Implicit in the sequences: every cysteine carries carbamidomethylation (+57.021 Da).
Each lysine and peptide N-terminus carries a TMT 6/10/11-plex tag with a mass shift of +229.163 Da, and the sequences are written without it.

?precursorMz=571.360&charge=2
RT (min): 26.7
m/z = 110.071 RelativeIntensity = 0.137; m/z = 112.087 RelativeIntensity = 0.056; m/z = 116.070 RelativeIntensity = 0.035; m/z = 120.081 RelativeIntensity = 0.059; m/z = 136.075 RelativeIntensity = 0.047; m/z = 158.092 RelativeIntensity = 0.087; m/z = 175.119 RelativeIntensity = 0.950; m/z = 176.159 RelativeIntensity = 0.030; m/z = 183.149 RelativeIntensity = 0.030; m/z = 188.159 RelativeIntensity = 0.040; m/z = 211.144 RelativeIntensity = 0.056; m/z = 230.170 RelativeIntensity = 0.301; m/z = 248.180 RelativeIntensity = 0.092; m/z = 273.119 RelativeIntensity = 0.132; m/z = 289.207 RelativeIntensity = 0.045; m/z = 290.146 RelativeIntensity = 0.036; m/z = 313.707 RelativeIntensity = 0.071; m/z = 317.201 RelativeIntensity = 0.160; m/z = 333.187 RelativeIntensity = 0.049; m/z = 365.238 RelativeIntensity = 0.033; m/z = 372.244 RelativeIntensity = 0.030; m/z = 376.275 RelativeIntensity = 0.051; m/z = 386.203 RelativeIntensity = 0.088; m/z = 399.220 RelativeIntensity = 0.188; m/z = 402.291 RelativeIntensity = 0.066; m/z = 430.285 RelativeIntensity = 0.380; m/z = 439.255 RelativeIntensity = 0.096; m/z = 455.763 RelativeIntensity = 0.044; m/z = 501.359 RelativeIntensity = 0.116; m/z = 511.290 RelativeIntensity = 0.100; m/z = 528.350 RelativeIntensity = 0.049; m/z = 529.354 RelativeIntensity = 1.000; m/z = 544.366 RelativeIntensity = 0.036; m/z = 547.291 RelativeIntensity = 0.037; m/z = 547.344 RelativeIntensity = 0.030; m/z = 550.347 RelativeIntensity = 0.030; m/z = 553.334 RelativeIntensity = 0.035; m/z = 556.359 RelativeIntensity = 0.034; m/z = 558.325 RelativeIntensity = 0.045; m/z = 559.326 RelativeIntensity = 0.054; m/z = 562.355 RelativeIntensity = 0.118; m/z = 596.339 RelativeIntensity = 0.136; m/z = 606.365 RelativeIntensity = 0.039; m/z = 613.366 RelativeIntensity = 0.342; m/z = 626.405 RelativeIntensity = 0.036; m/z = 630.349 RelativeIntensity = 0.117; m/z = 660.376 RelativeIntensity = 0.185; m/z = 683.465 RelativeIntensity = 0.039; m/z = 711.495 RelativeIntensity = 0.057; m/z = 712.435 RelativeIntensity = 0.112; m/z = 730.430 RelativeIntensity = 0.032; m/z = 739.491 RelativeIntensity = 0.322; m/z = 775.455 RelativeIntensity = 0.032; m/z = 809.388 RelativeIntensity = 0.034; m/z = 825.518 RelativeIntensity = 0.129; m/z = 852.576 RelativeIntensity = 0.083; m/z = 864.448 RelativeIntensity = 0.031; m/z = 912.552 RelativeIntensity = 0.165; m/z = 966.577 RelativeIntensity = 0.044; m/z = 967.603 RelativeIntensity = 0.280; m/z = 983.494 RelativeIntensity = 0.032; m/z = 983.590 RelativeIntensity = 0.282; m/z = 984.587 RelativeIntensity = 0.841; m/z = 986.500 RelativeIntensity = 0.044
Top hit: SLVPLLDR
Estimated probability: 99%
Modified residues: only the fixed ones | Monoisotopic mass: 1140.7069 Da | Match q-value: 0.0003 | Organism: Chaetomium thermophilum | Measured neutral mass: 1140.705 Da
Peaks accounted for: 112.087 immonium R-NH3, 158.092 y1-NH3, 175.119 y1, 183.149 int(PL-CO), 211.144 int(PL), 230.170 intact tag, 273.119 y2-NH3, 289.207 a1, 290.146 y2, 317.201 b1, 386.203 y3-NH3, 402.291 a2, 430.285 b2, 439.255 int(PLLD), 501.359 a3, 529.354 b3, 562.355 precursor-H2O^2, 596.339 y5-NH3, 613.366 y5, 626.405 b4, 711.495 a5, 712.435 y6, 739.491 b5, 825.518 y7, 852.576 b6, 967.603 b7

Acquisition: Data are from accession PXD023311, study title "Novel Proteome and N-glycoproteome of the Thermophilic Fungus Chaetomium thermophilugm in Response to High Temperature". The specimen is from Thermochaetoides thermophila. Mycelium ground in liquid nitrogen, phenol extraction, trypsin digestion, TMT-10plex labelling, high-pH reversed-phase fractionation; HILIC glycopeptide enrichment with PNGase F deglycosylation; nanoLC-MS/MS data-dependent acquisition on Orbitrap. The sample: strain: CGMCC 3.17990; material: mycelium; medium: CCM medium; time: 3 days growth; temperature: 30, 50 and 55 °C mixed in one TMT set; fraction: 18. The digestion used trypsin. Instrument used: Q Exactive Plus. Fragmentation used: HCD.